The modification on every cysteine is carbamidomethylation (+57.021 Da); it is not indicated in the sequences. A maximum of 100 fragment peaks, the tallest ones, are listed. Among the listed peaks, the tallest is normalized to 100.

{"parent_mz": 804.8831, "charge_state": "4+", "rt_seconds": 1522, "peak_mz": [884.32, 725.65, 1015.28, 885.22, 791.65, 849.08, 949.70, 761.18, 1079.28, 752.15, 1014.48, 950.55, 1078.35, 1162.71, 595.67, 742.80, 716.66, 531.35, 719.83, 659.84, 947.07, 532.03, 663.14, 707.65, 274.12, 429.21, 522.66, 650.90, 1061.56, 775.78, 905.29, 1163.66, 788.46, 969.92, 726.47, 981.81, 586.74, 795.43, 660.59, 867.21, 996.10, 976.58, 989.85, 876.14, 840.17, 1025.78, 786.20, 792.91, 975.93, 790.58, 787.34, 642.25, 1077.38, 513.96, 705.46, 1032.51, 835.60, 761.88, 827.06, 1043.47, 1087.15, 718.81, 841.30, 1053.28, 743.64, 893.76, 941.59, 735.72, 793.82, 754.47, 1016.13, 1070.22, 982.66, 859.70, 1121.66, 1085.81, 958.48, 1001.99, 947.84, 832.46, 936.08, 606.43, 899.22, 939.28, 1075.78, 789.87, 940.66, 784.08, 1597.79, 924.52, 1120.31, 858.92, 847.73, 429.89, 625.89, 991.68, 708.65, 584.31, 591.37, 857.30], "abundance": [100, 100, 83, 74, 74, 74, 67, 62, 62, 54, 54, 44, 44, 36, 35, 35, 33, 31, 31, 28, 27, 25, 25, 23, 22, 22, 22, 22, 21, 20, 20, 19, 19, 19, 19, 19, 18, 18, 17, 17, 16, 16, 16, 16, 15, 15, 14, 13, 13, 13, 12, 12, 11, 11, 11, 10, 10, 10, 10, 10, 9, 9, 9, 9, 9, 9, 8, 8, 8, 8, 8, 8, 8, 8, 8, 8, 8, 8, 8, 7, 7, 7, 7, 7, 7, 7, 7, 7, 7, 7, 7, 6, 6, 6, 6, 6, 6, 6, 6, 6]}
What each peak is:
m/z 274.12: y2
m/z 591.37: y5
m/z 705.46: y6
m/z 1061.56: y10
m/z 531.35: y10++
m/z 595.67: y11++
m/z 659.84: y12++
m/z 725.65: y13++
m/z 761.18: y14++
m/z 867.21: y16++
m/z 947.07: y17++
m/z 606.43: b10++
m/z 663.14: b11++
m/z 742.80: b12++
m/z 1597.79: b13
m/z 849.08: b14++
m/z 884.32: b15++
m/z 949.70: b16++
m/z 1014.48: b17++
m/z 1078.35: b18++
m/z 1162.71: b20++
m/z 905.29: b24+++
m/z 1043.47: y10-H2O
m/z 924.52: a8
m/z 752.15: b19+++ or y14-H2O++
Possible peptides:
1. DVMQN(+0.98)HLLQMLCLVAMEKPASTNSDDVR (weak)
2. DVMQ(+0.98)NHLLQMLCLVAMEKPASTNSDDVR (very weak)
3. DVMQNHLLQ(+0.98)MLCLVAMEKPASTNSDDVR (very weak)
Too few site-determining ions to place the modification firmly.
Species: Homo sapiens

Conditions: The sample analysed here came from Homo sapiens. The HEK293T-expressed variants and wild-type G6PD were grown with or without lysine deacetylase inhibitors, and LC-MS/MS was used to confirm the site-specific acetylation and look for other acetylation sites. Sample conditions: strain: HEK293T; material: Flag-immunopurified G6PD from cells; genotype: G6PD site-specific acetyl-lysine K89; extract: in-gel trypsin digest of G6PD band. The proteins had been digested by trypsin. Acquired on LTQ Orbitrap with CID. The fragment scans are low resolution (about ±0.5 m/z).